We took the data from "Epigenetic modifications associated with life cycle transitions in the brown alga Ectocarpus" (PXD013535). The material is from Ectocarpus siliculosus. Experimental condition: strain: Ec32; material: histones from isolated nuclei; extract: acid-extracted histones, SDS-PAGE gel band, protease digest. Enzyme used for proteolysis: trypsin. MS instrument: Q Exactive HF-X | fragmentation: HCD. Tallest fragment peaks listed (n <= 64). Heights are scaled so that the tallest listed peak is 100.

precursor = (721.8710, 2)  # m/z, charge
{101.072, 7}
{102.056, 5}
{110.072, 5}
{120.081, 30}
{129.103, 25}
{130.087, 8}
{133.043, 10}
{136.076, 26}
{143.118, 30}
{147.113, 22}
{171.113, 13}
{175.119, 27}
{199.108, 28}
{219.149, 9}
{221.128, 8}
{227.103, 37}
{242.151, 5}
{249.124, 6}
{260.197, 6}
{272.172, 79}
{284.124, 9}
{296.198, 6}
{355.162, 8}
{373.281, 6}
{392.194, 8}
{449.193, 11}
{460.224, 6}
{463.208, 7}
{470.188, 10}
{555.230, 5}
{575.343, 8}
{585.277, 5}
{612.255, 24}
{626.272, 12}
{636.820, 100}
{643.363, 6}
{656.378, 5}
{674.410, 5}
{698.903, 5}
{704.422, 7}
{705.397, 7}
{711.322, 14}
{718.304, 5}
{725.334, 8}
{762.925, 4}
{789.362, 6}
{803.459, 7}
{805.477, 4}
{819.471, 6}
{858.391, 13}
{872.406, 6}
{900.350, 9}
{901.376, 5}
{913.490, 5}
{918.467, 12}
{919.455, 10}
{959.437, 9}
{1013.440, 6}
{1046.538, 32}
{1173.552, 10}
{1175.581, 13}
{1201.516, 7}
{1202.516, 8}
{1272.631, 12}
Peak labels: y1+ = 147.11, y2+ = 260.20, y3+ = 373.28, y5+ = 575.34, y6+ = 674.41, y7+ = 803.46, y10+ = 1046.54, y11+ = 1175.58, y12+ = 1272.63, y12++ = 636.82, b2+ = 171.11, y1-H2O+ = 129.10, y1-NH3+ = 130.09, a2+ = 143.12, PEG internal = 284.12, PEGA internal = 355.16, PEGAD internal = 470.19, imm. E = 102.06
Sequence: AVPEGADEVSDLIK
Chance of being right: 99%
Alternatives: none
Elemental formula: C62H103N15O24 | Monoisotopic mass: 1441.7300 Da | Error: -1.8 ppm | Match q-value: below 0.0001 | From protein: Glutaredoxin (GRX, D7G070) | Position in protein: 95-108 | Protein's organism: Ectocarpus siliculosus | Neutral mass: 1441.727 Da